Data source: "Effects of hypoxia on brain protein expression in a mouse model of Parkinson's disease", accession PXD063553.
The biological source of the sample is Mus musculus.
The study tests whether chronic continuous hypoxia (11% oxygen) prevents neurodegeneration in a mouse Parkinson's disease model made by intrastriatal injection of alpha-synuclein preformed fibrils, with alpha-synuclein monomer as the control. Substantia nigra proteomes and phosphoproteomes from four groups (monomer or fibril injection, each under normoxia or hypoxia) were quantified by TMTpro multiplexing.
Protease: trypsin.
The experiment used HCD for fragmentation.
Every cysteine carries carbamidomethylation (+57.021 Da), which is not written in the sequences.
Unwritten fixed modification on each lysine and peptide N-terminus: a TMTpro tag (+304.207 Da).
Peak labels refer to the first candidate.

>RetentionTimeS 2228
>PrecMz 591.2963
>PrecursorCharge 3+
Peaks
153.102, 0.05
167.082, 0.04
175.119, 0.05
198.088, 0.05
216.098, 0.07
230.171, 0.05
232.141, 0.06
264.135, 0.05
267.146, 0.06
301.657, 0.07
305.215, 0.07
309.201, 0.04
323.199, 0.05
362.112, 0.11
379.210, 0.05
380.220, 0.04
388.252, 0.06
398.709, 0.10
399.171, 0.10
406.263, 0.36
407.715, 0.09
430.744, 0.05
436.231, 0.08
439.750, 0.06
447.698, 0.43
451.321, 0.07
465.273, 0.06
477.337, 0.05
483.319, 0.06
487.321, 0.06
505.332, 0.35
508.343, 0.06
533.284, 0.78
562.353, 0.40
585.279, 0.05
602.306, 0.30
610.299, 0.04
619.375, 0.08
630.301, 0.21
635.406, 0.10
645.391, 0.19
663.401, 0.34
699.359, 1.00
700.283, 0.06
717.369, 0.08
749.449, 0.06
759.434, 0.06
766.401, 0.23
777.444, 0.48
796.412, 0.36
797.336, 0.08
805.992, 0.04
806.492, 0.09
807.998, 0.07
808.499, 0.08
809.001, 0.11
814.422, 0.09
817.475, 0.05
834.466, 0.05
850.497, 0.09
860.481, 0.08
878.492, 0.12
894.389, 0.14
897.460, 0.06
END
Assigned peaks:
175.12 → y1 +R
232.14 → y2 +G
379.21 → y3 +F
436.23 → y4 +G
533.28 → y5 +P
267.15 → y5^2+
700.28 → y6 +S[Phospho]
797.34 → y7 +P
399.17 → y7^2+
894.39 → y8 +P
447.70 → y8^2+
406.26 → b1 +T
505.33 → b2 +V
562.35 → b3 +G
663.40 → b4 +T
777.44 → b5 +N
878.49 → b6 +T
602.31 → y6-H3PO4
301.66 → y6-H3PO4^2+
699.36 → y7-H3PO4
796.41 → y8-H3PO4
398.71 → y8-H3PO4^2+
897.46 → y9-H3PO4
487.32 → b2-H2O
645.39 → b4-H2O
759.43 → b5-H2O
860.48 → b6-H2O
477.34 → a2
635.41 → a4
749.45 → a5
850.50 → a6
198.09 → internal-TN-H2O
216.10 → internal-TN
362.11 → internal-PPS[Phospho]
305.22 → tag ion
Possible sequences:
1. TVGTNTPPS[Phospho]PGFGR (prob. 99%)
Modifications: phosphorylation on S9 | Molecular formula: C68[13C]7H120N19[15N]2O26P | Precursor error: +2.5 ppm | Share of listed intensity explained: 77% | Organism: Mus musculus | Precursor neutral mass: 1770.867 Da | Order not shown by the fragments: none